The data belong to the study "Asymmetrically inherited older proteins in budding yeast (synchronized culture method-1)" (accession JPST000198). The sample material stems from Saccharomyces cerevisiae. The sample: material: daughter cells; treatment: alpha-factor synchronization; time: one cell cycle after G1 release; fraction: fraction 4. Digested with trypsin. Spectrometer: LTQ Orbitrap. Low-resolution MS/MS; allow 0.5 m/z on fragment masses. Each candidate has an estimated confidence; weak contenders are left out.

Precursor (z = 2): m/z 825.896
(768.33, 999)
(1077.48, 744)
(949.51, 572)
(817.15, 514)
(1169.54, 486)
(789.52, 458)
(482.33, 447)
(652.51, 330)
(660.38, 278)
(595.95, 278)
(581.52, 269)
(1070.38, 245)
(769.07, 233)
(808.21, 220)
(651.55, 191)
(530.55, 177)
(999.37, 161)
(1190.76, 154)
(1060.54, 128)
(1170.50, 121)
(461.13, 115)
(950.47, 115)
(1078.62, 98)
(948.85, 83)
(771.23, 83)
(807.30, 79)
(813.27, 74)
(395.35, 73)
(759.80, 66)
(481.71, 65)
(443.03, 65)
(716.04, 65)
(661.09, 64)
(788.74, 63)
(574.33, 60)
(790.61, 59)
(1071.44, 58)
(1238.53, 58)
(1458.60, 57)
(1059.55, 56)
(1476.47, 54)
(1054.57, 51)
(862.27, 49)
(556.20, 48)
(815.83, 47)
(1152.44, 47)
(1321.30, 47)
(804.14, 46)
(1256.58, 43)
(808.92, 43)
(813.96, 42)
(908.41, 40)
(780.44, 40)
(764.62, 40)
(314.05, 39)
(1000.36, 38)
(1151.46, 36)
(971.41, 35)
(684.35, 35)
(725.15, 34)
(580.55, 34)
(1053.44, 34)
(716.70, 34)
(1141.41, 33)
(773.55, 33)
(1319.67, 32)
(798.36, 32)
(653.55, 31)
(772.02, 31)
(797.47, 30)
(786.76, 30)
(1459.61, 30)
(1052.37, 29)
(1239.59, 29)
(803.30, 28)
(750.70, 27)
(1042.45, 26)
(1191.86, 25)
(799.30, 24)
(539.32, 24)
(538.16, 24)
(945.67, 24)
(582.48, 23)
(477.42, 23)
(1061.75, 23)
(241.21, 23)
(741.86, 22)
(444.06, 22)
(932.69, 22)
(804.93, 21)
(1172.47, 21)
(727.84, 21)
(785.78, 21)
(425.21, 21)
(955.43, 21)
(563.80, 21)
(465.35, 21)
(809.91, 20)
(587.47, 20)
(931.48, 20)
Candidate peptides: {"DSEEIQC[+57.0215]HAVSTLR[+6.0201]": 0.99}
Mods: carbamidomethylation on C7 and a heavy SILAC label on R14
Elemental formula: C60[13C]6H109N21O26S
Calculated mass: 1649.7775 Da
Cleavages seen: 10 of 13
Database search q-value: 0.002
Protein match: Vacuolar protein 8 (VAC8, P39968)
Residues: 346-359
Peak assignments: 768.33 y13²⁺, 1077.48 y9, 949.51 y8, 817.15 precursor-H2O²⁺, 1169.54 b10, 789.52 y7, 482.33 y4, 652.51 y6, 660.38 y11²⁺, 595.95 y10²⁺, 581.52 y5, 1070.38 b9, 651.55 y11-H2O²⁺, 530.55 y9-H2O²⁺, 999.37 b8, 1190.76 y10, 1060.54 y9-NH3, 1170.50 b10 13C, 461.13 b4, 950.47 y8 13C, 1078.62 y9 13C, 574.33 b5, 790.61 y7 13C, 1071.44 b9 13C, 1238.53 b11-H2O, 1059.55 y9-H2O, 862.27 b7, 556.20 b5-H2O, 1152.44 b10-NH3, 1256.58 b11, 314.05 b3-H2O, 1000.36 b8 13C, 1151.46 b10-H2O, 971.41 a8, 684.35 b6-H2O, 1053.44 b9-NH3, 1319.67 y11, 653.55 y6 13C, 1052.37 b9-H2O, 1042.45 a9, 1191.86 y10 13C, 539.32 y9²⁺, 582.48 y5 13C, 465.35 y4-NH3, 931.48 y8-H2O